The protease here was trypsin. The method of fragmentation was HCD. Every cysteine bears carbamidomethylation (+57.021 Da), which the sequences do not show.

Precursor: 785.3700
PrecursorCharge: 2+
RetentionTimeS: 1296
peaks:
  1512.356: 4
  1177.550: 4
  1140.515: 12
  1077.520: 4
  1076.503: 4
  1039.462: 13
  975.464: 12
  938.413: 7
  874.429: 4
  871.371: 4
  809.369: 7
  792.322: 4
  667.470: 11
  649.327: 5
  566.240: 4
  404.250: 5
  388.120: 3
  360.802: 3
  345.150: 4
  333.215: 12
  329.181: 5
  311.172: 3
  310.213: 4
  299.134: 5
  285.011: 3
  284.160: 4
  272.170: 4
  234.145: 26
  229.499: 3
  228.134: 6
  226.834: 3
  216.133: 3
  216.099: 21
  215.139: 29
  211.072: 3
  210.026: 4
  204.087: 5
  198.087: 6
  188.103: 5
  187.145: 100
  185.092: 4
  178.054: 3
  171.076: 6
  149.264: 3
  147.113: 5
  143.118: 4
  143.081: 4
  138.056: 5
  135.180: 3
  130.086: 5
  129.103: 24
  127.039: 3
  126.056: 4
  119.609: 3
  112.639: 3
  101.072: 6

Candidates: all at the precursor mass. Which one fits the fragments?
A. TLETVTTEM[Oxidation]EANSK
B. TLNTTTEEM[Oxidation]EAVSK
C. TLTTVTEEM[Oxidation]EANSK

The answer is B, TLNTTTEEM[Oxidation]EAVSK. b and y ions that find a matching peak: 3 for A, 10 for B and 3 for C.

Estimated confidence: very high
Interpreted peaks:
ion	m/z
y1	147.113
y2	234.145
y3	333.215
y4	404.250
y7	809.369
y8	938.413
y9	1039.462
y10	1140.515
b2	215.139
b3	329.181
y1-H2O	129.103
y1-NH3	130.086
y2-H2O	216.133
y9-CH4SO	975.464
b3-H2O	311.172
a2	187.145
internal-NT-CO	188.103
internal-NT-H2O	198.087
internal-NT	216.099
internal-LN	228.134